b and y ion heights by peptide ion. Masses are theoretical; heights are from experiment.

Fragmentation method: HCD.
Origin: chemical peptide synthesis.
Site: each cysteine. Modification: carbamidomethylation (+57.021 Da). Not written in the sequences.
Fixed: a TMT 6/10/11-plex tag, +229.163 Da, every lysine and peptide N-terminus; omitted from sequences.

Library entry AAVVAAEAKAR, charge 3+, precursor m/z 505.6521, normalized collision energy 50
175.119 = 470 "y1"
246.156 = 90 "y2"
301.207 = 460 "b1"
302.211 = 50 "y3 2+"
337.729 = 90 "y4 2+"
372.244 = 1000 "b2"
437.769 = 10 "y6 2+"
471.313 = 1000 "b3"
473.288 = 30 "y7 2+"
522.822 = 30 "y8 2+"
570.381 = 440 "b4"
572.356 = 30 "y9 2+"
603.414 = 30 "y3"
607.875 = 20 "y10 2+"
641.418 = 250 "b5"
674.451 = 100 "y4"
712.456 = 80 "b6"
803.494 = 30 "y5"
841.498 = 50 "b7"
874.531 = 80 "y6"
912.535 = 20 "b8"
945.568 = 130 "y7"
1044.636 = 80 "y8"
1143.705 = 10 "y9"
1214.742 = 10 "y10"

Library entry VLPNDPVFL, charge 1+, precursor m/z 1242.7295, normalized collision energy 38
279.170 = 60 "y2"
329.239 = 1000 "b1"
442.323 = 640 "b2"
475.292 = 30 "y4"
539.375 = 10 "b3"
653.418 = 70 "b4"
768.445 = 340 "b5"
801.414 = 10 "y7"
865.498 = 20 "b6"
964.567 = 20 "b7"

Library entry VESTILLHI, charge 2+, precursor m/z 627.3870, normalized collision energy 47
132.102 = 10 "y1"
269.161 = 420 "y2"
329.239 = 210 "b1"
382.245 = 20 "y3"
458.281 = 230 "b2"
545.313 = 290 "b3"
646.361 = 1000 "b4"
759.445 = 550 "b5"
872.529 = 170 "b6"